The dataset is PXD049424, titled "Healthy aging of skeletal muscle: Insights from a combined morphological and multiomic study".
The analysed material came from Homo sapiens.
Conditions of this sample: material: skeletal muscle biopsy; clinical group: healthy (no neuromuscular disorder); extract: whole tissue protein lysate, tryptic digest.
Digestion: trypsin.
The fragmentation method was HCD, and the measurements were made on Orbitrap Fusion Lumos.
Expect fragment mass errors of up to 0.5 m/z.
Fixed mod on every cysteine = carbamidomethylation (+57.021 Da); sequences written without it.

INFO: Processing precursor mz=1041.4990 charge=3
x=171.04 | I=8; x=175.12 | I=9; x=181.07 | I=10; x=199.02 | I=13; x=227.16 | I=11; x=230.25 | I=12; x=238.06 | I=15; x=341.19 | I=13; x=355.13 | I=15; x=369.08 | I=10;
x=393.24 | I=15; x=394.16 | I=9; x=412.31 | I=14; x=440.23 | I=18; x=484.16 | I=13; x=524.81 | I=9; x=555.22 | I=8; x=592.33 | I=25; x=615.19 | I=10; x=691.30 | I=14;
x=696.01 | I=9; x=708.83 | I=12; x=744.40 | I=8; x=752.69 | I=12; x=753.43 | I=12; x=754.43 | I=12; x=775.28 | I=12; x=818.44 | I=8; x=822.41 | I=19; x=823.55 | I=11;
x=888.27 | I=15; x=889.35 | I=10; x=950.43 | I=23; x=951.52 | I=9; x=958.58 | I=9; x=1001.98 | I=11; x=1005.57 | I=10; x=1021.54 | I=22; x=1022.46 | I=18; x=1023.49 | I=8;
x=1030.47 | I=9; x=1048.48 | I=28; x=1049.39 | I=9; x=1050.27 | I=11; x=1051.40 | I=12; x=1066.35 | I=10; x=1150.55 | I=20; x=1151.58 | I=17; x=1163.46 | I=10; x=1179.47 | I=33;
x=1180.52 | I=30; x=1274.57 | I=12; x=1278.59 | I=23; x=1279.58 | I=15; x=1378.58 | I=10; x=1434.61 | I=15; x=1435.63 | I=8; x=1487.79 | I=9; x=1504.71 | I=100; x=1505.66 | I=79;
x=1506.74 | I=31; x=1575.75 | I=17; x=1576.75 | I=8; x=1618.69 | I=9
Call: LPGFTETAACMPTGLAPEQEAQMVQAAFR - 99%
Modifications: only the fixed ones
Chemical formula: C135H212N36O43S3
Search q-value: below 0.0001
Protein match: Carnosine synthase 1 (CARNS1, A5YM72)
Protein positions: 634-662
Organism: Homo sapiens
Residues the ladder does not order: L1-C10, P12-G14, P17-E18, Q25-A26, A27-F28
Ions assigned:
175.12	y1
393.24	y3
592.33	y5
691.30	y6
822.41	y7
950.43	y8
1021.54	y9
1150.55	y10
1278.59	y11
1504.71	y13
1575.75	y14
1048.48	b10
1179.47	b11
1434.61	b14
1618.69	b16
1051.40	b20++
1030.47	b10-H2O
708.83	b14-H2O++
823.55	y7 M+1
951.52	y8 M+1
1022.46	y9 M+1
1049.39	b10 M+1
1151.58	y10 M+1
1180.52	b11 M+1
1279.58	y11 M+1
1435.63	b14 M+1
1505.66	y13 M+1
1576.75	y14 M+1